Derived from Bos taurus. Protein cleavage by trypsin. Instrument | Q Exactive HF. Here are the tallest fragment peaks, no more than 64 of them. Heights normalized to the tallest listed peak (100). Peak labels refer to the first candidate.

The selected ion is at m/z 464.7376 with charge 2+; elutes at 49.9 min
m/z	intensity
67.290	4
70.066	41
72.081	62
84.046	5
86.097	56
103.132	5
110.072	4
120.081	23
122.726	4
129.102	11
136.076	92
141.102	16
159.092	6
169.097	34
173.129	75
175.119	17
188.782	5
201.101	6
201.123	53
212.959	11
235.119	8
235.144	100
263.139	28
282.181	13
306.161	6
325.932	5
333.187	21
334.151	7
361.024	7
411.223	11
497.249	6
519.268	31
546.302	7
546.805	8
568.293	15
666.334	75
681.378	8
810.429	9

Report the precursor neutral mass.
First m/z − 1.00728, then × 2: 927.461 Da.

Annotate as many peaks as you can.
72.08,V immonium
120.08,F immonium
136.08,Y immonium
159.09,W immonium
175.12,y1
235.14,a2
263.14,b2
333.19,y3
519.27,y4
666.33,y5

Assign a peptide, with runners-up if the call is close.
YVFWGTR (0.90)

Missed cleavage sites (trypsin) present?
Missed sites: 0.

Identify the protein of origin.
Polyprenol dehydrogenase (DHRSX, A0AAA9TWU9), residues 250 to 256.

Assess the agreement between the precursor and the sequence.
The m/z calculates to 464.7374, so the error is +0.4 ppm.

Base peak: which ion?
That peak, m/z 235.144, is a2: the first 2 residues (YV), charge 1+, minus CO.